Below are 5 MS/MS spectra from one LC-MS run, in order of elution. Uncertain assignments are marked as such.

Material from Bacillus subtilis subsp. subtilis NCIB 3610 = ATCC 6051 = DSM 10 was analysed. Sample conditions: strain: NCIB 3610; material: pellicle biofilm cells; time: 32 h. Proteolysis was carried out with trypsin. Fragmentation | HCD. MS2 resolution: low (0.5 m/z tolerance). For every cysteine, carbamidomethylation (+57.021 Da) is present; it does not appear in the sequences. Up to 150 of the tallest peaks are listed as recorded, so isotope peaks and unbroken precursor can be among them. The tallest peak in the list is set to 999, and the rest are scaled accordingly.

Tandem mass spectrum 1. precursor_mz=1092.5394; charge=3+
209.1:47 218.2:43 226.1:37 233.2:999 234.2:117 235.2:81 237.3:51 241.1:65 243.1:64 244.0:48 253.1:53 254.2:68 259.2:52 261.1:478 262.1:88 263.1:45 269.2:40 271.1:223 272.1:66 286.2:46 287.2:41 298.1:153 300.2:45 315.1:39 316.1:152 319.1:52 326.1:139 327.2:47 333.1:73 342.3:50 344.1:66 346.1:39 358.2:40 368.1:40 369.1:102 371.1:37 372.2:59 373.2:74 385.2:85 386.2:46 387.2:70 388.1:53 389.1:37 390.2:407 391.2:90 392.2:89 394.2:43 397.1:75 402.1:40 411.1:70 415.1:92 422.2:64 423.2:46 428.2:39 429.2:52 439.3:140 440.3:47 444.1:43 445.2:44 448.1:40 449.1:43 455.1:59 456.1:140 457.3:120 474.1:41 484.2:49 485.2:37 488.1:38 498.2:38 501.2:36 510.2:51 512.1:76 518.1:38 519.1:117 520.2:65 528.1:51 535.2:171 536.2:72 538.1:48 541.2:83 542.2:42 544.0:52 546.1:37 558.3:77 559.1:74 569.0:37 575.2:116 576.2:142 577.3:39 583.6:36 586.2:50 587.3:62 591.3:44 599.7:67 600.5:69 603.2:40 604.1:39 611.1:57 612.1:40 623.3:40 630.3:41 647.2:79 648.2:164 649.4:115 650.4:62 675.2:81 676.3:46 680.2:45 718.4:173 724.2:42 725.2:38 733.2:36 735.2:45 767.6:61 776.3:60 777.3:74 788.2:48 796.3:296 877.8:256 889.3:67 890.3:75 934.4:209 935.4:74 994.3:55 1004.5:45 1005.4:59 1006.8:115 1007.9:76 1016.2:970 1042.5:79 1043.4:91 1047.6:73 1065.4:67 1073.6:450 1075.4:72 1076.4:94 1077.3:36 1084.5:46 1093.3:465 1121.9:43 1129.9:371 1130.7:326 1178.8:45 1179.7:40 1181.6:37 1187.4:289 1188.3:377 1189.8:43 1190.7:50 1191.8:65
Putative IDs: {"M[+15.9949]IEEGVLDDIDYLYGVHVRPIQETQNGR": "99%"}
Peak labels:
  346.1 y3
  575.2 y5
  1042.5 y9
  796.3 y14^2+
  877.8 y15^2+
  934.4 y16^2+
  1129.9 y19^2+
  1187.4 y20^2+
  261.1 b2
  390.2 b3
  519.1 b4
  576.2 b5
  675.2 b6
  456.1 y4-H2O
  233.2 a2
  391.2 b3 isotope
  577.3 b5 isotope
  676.3 b6 isotope

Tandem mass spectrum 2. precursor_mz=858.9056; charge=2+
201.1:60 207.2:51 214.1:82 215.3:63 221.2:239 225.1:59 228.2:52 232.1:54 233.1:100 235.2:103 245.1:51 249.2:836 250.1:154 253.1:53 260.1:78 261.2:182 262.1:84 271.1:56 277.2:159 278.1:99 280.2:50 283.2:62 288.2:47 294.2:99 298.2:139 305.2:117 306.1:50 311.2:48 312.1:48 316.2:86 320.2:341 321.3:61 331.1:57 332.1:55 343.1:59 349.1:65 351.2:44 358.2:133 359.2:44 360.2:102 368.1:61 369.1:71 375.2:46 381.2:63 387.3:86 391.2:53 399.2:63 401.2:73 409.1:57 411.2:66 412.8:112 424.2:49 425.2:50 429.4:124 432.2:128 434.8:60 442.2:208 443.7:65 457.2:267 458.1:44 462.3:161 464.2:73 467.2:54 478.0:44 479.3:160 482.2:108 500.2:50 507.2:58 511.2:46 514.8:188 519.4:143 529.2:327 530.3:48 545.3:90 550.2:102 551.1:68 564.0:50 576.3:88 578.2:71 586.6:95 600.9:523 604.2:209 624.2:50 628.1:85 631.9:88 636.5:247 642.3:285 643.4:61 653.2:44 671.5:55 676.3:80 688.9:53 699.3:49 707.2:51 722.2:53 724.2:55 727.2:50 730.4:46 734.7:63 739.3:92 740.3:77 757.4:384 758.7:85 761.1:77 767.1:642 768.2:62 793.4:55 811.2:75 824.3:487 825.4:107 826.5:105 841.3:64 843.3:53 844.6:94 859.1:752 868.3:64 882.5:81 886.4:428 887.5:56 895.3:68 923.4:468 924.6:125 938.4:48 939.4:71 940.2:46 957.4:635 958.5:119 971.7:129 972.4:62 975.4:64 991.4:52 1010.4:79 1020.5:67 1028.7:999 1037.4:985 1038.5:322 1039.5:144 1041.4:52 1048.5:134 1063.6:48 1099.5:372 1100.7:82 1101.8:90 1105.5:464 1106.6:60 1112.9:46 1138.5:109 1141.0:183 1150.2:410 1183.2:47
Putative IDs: {"TFAVCVTM[+15.9949]DMLGLDK": "80%", "TFAVCVTMDM[+15.9949]LGLDK": "10%"}
The peaks do not settle the modification site.
Peak labels (top candidate):
  375.2 y3
  432.2 y4
  545.3 y5
  676.3 y6
  938.4 y8
  1138.5 y10
  249.2 b2
  320.2 b3
  1041.4 b9
  245.1 y2-NH3
  358.2 y3-NH3
  401.2 b4-H2O
  221.2 a2
  391.2 a4
  359.2 y3-NH3 isotope

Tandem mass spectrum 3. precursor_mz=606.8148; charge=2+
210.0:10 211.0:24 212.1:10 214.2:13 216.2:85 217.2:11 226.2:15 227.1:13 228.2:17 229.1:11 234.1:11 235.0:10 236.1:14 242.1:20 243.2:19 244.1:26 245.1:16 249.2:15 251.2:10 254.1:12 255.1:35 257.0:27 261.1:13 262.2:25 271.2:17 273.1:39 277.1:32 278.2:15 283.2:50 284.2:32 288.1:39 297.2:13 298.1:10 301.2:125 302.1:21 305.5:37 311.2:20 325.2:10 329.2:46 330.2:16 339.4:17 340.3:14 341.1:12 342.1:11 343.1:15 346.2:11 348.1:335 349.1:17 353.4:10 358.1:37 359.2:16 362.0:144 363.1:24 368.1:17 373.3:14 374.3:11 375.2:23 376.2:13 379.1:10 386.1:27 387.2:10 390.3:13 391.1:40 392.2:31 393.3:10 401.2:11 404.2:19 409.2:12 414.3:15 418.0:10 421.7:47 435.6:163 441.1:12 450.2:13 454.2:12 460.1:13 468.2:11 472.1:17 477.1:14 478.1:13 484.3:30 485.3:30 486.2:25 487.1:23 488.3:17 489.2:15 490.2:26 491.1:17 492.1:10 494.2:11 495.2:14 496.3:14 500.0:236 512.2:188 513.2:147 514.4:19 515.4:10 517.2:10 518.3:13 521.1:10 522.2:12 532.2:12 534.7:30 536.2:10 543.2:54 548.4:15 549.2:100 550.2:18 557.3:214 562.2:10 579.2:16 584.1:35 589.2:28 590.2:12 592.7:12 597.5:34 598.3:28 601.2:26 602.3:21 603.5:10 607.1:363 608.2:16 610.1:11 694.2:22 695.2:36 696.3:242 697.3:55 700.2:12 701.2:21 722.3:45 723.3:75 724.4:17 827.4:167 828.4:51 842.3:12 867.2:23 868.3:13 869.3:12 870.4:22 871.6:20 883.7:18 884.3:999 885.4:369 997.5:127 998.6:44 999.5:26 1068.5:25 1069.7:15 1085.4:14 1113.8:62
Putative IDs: {"GSAIGMFNFIR": "99%"}
Peak labels:
  288.1 y2
  549.2 y4
  696.3 y5
  827.4 y6
  884.3 y7
  997.5 y8
  1068.5 y9
  216.2 b3
  329.2 b4
  386.1 b5
  311.2 b4-H2O
  301.2 a4
  387.2 b5 isotope
  550.2 y4 isotope
  697.3 y5 isotope
  828.4 y6 isotope
  885.4 y7 isotope
  998.6 y8 isotope
  1069.7 y9 isotope

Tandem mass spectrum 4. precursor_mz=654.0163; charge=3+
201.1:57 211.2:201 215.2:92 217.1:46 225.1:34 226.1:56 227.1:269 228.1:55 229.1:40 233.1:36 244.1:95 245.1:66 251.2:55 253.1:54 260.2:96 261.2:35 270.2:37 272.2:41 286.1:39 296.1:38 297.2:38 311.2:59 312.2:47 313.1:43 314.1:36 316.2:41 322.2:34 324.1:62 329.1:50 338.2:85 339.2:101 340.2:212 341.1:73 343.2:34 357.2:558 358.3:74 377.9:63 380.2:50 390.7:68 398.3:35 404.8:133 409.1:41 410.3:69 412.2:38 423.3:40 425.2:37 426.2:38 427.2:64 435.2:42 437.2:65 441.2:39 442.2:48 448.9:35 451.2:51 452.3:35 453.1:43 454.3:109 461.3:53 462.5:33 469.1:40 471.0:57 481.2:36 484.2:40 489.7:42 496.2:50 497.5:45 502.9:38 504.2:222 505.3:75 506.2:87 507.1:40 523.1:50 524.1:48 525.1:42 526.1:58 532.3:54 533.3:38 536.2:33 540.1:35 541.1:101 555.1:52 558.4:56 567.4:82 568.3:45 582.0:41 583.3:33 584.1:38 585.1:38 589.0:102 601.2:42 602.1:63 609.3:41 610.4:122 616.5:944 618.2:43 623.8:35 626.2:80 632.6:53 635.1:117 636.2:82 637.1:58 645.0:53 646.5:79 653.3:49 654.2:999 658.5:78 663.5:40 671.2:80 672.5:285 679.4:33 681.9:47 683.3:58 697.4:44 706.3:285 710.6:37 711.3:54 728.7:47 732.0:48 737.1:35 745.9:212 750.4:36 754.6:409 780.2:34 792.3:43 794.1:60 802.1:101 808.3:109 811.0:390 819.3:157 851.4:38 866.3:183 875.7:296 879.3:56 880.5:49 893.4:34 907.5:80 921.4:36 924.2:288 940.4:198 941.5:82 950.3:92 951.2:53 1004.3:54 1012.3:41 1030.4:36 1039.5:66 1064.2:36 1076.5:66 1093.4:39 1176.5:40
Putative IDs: {"DEYGNLKTVNLKMGHLK": "98%"}
Peak labels:
  260.2 y2
  454.3 y4
  357.2 y6^2+
  940.4 y8
  1039.5 y9
  635.1 y11^2+
  921.4 b8
  907.5 b16^2+
  227.1 b2-H2O
  941.5 y8 isotope

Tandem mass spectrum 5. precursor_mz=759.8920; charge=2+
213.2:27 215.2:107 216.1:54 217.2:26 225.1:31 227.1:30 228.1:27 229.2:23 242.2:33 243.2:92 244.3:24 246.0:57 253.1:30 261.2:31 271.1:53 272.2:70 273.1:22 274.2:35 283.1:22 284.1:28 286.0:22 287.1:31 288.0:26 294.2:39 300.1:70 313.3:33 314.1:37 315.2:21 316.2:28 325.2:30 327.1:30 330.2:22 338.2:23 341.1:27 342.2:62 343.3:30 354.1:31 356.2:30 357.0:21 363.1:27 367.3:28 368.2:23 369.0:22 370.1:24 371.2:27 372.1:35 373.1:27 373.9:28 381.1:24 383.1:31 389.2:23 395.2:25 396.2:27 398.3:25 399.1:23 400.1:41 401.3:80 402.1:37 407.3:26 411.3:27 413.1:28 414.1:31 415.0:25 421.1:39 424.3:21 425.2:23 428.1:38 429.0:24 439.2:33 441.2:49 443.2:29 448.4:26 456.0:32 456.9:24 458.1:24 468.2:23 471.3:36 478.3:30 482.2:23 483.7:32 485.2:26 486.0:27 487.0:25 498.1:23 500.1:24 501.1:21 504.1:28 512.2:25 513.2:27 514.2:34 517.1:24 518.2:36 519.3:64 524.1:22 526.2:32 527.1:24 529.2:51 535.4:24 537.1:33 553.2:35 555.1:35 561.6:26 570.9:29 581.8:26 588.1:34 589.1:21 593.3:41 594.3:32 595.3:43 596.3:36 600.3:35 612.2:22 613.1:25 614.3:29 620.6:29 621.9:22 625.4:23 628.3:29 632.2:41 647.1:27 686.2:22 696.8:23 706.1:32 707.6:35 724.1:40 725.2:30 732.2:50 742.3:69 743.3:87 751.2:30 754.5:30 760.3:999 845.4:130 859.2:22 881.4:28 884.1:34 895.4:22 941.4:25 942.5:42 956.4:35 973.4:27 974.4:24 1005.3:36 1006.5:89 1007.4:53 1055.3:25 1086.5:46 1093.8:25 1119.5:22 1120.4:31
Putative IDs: {"DVGEIGEILGELM[+15.9949]K": "90%"}
Peak labels:
  294.2 y2
  407.3 y3
  593.3 y5
  215.2 b2
  272.2 b3
  401.3 b4
  514.2 b5
  383.1 b4-H2O
  751.2 p-H2O^2+